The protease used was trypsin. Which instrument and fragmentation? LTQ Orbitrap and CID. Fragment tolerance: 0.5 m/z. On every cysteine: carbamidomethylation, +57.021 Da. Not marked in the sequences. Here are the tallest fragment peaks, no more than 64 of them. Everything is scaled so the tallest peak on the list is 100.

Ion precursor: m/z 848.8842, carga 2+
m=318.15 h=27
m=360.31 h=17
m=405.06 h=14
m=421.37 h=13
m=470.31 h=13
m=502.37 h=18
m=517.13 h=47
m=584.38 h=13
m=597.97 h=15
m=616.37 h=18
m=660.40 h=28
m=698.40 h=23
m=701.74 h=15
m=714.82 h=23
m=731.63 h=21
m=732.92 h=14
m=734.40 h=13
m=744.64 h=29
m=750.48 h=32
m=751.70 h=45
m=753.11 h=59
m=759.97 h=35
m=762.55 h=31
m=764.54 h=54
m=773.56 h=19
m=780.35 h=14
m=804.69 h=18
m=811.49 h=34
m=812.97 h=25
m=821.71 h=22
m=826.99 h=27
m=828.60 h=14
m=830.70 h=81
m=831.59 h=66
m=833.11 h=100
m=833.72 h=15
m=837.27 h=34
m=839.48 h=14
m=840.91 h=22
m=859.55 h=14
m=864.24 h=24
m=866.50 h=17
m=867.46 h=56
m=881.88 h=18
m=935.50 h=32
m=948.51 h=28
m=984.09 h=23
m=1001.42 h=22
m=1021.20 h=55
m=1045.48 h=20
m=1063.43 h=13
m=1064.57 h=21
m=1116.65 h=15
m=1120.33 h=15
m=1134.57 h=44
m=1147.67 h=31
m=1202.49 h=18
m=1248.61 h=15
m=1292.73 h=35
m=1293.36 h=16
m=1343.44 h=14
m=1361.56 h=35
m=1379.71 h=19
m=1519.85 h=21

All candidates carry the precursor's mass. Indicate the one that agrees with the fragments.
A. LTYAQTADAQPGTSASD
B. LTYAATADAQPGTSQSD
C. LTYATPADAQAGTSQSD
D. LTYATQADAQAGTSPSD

D
Compare the matched b and y ions: 8 for A, 1 for B, 4 for C and 13 for D.

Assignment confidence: firm
Fragment matches: y3 at 318.15; y8 at 762.55; y10 at 948.51; y12 at 1147.67; y13 at 1248.61; b9 at 935.50; b11 at 1134.57; b13 at 1292.73; b14 at 1379.71; y7-H2O at 616.37; b3-H2O at 360.31; b6-H2O at 660.40; b10-H2O at 1045.48; b11-H2O at 1116.65; a4 at 421.37